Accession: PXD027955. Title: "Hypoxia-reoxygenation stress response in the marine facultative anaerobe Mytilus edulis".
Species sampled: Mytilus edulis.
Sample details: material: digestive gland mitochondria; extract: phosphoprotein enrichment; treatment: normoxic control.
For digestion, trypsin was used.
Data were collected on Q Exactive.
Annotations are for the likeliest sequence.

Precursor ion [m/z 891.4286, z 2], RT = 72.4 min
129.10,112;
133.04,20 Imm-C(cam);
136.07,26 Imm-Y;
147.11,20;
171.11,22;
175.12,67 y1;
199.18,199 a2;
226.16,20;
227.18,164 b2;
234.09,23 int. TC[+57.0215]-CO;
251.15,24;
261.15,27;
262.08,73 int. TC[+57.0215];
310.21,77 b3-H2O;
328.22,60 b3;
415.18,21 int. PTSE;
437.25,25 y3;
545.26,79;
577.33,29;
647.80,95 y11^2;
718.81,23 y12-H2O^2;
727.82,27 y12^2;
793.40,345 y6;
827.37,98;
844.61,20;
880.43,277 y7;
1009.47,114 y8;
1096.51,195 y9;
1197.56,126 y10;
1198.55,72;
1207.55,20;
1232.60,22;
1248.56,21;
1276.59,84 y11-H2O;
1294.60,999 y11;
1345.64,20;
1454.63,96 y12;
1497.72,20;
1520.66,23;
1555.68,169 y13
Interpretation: IITC[+57.0215]PTSESPQMYVR
Posterior probability: 0.99
Monoisotopic mass: 1780.8488 Da | Precursor error: -3.4 ppm | Explained intensity: 84% | Cleavages seen: 10 of 14 | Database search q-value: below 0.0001 | Protein match: Pyruvate kinase (MEDL_68275, A0A8S3VRA1) | Position in protein: 513-527 | Taxon: Mytilus edulis | Order not fixed by the main ion series: P10-M12, Y13-V14